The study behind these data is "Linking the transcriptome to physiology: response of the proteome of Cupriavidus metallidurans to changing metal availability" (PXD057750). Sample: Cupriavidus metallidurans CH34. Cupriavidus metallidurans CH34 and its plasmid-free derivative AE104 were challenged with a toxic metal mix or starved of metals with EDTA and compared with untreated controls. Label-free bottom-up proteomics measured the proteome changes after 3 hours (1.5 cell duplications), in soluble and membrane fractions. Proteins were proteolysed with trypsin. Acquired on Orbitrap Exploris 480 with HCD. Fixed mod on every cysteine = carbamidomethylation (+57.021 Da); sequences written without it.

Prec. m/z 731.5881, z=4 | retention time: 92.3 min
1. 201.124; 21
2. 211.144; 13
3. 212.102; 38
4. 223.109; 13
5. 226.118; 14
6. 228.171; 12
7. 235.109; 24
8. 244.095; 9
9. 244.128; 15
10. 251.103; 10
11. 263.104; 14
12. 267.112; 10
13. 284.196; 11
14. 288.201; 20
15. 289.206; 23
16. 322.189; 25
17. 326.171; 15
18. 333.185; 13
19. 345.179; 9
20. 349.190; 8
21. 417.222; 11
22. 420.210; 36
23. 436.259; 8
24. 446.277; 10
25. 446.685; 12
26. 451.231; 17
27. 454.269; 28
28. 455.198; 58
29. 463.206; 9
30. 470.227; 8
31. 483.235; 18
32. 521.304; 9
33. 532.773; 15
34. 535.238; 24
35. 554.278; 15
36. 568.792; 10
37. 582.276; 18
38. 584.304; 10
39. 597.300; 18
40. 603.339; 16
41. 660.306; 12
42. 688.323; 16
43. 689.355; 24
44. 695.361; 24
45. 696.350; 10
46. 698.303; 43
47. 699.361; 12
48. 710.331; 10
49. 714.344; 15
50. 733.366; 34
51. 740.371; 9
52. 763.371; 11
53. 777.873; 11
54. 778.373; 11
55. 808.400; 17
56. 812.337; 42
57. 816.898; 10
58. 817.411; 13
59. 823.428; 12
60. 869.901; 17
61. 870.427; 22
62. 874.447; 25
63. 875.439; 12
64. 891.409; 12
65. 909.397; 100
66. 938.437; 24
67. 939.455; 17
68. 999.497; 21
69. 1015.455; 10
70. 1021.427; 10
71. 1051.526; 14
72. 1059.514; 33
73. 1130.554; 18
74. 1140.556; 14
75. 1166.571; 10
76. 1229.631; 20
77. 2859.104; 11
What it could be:
1. IAHEMLQDIDKETVDFEPNYDGSEK (confidence 99%)
Modified residues: none; Theoretical neutral mass: 2922.3229 Da; Mass error: +0.1 ppm; Protein: DNA gyrase subunit A (gyrA, Q1LQH7); Residues: 130-154; Precursor neutral mass: 2922.323 Da; Stretches of unproven order: I1-H3, K11-E17, G22-K25
Ions assigned: 226.118 = b4++ | 322.189 = b3 | 345.179 = y3-H2O | 420.210 = y4 | 446.685 = y8-NH3++ | 451.231 = b4 | 455.198 = y8++ | 535.238 = y5 | 554.278 = a5 | 582.276 = b5 | 695.361 = b6 | 698.303 = y6 | 812.337 = y7 | 823.428 = b7 | 909.397 = y8 | 938.437 = b8 | 1021.427 = y9-NH3 | 1051.526 = b9 | 1166.571 = b10